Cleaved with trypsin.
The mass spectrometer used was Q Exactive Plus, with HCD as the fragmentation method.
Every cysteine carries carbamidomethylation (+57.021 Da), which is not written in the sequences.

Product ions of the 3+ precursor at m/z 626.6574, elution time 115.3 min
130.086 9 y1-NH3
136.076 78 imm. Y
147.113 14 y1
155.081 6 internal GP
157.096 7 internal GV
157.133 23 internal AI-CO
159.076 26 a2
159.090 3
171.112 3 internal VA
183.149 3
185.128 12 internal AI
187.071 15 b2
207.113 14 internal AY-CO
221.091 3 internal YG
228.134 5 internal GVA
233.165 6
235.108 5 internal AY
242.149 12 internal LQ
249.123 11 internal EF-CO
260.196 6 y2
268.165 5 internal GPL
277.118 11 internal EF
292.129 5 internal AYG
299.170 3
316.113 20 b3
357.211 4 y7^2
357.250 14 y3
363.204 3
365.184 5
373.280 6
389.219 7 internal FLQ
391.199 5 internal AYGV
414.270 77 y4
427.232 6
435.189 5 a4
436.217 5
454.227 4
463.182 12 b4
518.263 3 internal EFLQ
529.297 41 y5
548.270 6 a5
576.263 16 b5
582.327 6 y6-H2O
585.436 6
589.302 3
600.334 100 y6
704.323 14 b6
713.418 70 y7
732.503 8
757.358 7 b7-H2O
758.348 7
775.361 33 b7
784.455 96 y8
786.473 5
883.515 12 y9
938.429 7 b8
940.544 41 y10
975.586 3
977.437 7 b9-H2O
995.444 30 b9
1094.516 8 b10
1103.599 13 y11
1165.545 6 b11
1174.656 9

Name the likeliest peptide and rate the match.
N(deam)AEFLQAYGVAIADGPLK [0.99]

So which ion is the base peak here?
The peak at m/z 600.334 comes from y6, that is, the last 6 residues (ADGPLK), charge 1+.

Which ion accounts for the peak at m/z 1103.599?
m/z 1103.599: y11, the last 11 residues (YGVAIADGPLK), charge 1+.

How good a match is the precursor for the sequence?
Calculation gives m/z 626.6596, hence an error of -3.6 ppm.

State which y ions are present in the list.
y1, y2, y3, y4, y5, y6, y7, y8, y9, y10 and y11.